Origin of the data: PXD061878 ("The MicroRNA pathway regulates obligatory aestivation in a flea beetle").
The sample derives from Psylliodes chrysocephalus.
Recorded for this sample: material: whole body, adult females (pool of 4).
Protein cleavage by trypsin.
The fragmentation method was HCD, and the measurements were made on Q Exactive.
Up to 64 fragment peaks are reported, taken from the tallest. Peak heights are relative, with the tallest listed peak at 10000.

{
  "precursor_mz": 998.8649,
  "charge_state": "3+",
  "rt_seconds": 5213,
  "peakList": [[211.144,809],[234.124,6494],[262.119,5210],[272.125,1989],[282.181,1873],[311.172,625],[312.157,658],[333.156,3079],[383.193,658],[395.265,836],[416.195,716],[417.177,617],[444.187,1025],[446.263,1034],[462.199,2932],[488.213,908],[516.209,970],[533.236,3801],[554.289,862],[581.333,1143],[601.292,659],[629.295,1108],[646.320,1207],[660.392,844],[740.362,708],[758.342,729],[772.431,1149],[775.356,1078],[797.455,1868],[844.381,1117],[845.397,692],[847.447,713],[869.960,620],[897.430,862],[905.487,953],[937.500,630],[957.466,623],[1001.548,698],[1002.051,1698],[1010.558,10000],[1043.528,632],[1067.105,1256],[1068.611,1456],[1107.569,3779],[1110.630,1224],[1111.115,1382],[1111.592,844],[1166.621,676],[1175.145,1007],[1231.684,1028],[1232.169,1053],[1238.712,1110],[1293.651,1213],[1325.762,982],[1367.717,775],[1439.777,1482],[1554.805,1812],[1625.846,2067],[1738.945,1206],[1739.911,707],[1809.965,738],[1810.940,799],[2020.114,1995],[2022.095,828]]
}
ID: [+57.0215]-GFAEALESIPLALADNSGLSAIHTLGEIK [65%]; else something unlisted [35%]
Interpreted peaks:
y4 446.263
y6 660.392
y7 797.455
y10 1068.611
y12 1238.712
y13 1325.762
y14 1439.777
y15 1554.805
y16 1625.846
y17 1738.945
y17²⁺ 869.960
y18 1809.965
y18²⁺ 905.487
y20 2020.114
y20²⁺ 1010.558
y21²⁺ 1067.105
y22²⁺ 1110.630
y23²⁺ 1175.145
y24²⁺ 1231.684
b2 262.119
b3 333.156
b4 462.199
b5 533.236
b6 646.320
b7 775.356
y20-H2O²⁺ 1001.548
y20-NH3²⁺ 1002.051
y23-NH3²⁺ 1166.621
b4-H2O 444.187
b8-H2O 844.381
b9-H2O 957.466
a2 234.124
internal IP 211.144
internal AEA 272.125
internal PLA 282.181
internal IPLA 395.265
internal PLALAD 581.333